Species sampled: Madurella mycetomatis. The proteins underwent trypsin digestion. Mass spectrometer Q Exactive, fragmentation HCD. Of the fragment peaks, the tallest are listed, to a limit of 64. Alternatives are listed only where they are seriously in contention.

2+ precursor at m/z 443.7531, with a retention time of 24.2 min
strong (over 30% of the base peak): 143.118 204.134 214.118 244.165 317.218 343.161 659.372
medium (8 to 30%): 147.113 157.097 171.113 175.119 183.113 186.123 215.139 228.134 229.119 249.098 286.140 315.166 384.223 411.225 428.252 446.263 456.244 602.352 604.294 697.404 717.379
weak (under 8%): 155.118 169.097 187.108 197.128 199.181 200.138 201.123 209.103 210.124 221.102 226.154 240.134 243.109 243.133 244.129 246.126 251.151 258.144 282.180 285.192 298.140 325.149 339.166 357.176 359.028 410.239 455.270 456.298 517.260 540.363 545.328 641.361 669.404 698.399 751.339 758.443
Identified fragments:
- 147.113: y1
- 186.123: y2-H2O
- 187.108: y2-NH3
- 200.138: a3
- 204.134: y2
- 210.124: b3-H2O
- 214.118: int VGG
- 228.134: b3
- 286.140: int GVE
- 317.218: y3
- 343.161: int GGVE
- 428.252: y4-H2O
- 446.263: y4
- 545.328: y5
- 602.352: y6
- 641.361: y7-H2O
- 659.372: y7
- 758.443: y8
Possible sequences:
  GAVGGVEIGK | almost certain
Formula: C38H67N11O13; Theoretical neutral mass: 885.4920 Da; Source protein: Mitochondrial phosphate carrier protein (MMYC01_208974, A0A175VVD3); Residues: 309-318; Species: Madurella mycetomatis; Cleavage: one end was not made by the enzyme; Stretches of unproven order: G1-A2